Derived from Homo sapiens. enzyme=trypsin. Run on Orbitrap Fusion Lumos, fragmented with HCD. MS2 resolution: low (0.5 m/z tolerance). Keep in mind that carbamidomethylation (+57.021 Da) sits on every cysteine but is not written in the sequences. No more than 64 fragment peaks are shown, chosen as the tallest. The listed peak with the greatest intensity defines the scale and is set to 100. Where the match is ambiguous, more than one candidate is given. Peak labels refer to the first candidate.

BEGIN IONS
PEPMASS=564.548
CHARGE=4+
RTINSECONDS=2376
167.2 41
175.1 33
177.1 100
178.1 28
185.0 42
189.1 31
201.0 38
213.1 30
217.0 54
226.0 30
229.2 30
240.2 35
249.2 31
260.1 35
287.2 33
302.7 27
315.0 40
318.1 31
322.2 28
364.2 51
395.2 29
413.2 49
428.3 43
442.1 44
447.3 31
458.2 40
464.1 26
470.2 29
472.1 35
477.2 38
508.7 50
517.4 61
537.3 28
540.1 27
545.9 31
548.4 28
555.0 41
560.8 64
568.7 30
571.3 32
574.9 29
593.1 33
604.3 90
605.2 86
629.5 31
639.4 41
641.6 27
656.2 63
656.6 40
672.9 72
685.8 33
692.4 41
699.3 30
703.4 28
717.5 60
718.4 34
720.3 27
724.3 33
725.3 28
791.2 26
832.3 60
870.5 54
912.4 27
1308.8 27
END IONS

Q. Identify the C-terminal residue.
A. K (lysine).

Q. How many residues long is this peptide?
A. A total of 20 residues.

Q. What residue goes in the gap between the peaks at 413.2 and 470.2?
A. A residue mass of 57.0, that of glycine (G), matches the observed gap of 57.0.

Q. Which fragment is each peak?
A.
* 260.1 = y2 +IK
* 517.4 = y4 +EK
* 604.3 = y5 +S
* 302.7 = y5²⁺
* 717.5 = y6 +L
* 832.3 = y7 +D
* 1308.8 = y11
* 413.2 = b4
* 470.2 = b5 +G
* 395.2 = b4-H2O
* 703.4 = b13-H2O²⁺
* 177.1 = a2
* 656.2 = b7 or b12²⁺
* 718.4 = y6 13C

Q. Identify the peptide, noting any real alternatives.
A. GFAHGSVYKSEFIDLSEKIK 0.99

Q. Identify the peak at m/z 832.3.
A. mz=832.3; ion=y7; description=the last 7 residues (DLSEKIK), charge 1+

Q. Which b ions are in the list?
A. b4 and b5.

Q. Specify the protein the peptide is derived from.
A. DNA-directed RNA polymerase I subunit RPA2 (POLR1B, Q9H9Y6), residues 767 to 786.